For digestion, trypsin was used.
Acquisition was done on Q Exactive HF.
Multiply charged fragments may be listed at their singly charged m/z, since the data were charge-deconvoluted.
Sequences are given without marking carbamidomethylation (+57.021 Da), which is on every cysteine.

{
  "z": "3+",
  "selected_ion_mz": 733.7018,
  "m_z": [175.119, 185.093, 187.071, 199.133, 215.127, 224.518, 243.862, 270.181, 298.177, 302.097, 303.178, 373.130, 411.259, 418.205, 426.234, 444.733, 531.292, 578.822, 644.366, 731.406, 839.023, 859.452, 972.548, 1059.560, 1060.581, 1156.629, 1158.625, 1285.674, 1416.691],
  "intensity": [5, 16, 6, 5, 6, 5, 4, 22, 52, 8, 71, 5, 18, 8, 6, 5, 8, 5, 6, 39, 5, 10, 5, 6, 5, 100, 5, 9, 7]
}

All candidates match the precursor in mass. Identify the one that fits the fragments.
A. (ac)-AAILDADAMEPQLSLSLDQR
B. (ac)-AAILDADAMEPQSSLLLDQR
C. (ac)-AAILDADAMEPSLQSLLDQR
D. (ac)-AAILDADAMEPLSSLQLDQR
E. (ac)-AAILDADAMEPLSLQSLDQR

C = (ac)-AAILDADAMEPSLQSLLDQR. A count of matched b and y ions gives 13 for A, 13 for B, 16 for C, 13 for D and 13 for E.

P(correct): 99%
Peaks accounted for: y1 (175.12); y2 (303.18); y3 (418.21); y4 (531.29); y5 (644.37); y6 (731.41); y7 (859.45); y8 (972.55); y9 (1059.56); y10 (1156.63); y10^2 (578.82); y11 (1285.67); y12 (1416.69); b2 (185.09); b3 (298.18); b4 (411.26); a3 (270.18); internal DA (187.07); internal DAD (302.10); internal PSLQ (426.23)